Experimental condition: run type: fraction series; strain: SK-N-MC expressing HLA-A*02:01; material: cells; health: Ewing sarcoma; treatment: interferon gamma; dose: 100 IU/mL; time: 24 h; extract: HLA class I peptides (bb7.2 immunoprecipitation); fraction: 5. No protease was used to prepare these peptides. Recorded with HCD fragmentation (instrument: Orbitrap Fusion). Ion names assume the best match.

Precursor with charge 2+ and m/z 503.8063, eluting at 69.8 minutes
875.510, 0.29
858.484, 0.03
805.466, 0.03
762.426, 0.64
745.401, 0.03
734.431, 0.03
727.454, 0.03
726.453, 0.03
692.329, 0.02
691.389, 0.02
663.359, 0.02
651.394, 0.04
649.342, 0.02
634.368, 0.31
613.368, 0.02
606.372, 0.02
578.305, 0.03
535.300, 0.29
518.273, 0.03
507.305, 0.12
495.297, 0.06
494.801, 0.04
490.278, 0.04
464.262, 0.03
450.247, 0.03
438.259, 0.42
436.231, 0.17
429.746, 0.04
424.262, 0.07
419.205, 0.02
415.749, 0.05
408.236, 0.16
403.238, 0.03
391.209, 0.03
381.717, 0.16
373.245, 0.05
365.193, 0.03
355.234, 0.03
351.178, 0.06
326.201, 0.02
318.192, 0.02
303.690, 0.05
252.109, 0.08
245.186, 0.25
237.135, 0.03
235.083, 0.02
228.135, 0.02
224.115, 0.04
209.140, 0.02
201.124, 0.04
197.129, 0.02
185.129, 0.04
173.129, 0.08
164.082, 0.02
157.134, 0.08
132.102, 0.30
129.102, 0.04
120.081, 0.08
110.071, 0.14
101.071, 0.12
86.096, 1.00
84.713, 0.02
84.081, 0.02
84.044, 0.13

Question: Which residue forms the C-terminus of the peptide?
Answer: Residue: leucine or isoleucine (L/I).

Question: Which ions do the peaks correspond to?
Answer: 132.10 is y1 +L, 245.19 is y2 +L, 373.25 is y3 +Q, 185.13 is b2 +AL, 436.23 is b4 +NH, 535.30 is b5 +V, 634.37 is b6 +V, 762.43 is b7 +Q, 381.72 is b7^2, 875.51 is b8 +L, 438.26 is b8^2, 355.23 is y3-H2O, 419.21 is b4-NH3, 518.27 is b5-NH3, 745.40 is b7-NH3, 858.48 is b8-NH3, 429.75 is b8-NH3^2, 157.13 is a2, 408.24 is a4, 507.31 is a5, 606.37 is a6, 734.43 is a7, 494.80 is precursor-H2O^2, 495.30 is precursor-NH3^2, 209.14 is int HV-CO, 224.12 is int NH-CO, 228.14 is int LN, 237.14 is int HV, 252.11 is int NH, 351.18 is int NHV, 365.19 is int LNH, 450.25 is int NHVV, 464.26 is int LNHV, 84.04 is imm. Q-NH3, 86.10 is imm. L/I, 101.07 is imm. Q, 110.07 is imm. H

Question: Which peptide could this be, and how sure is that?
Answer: ALNHVVQLL (0.99)

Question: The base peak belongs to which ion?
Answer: That peak, m/z 86.096, is imm. L/I: the immonium ion of leucine or isoleucine.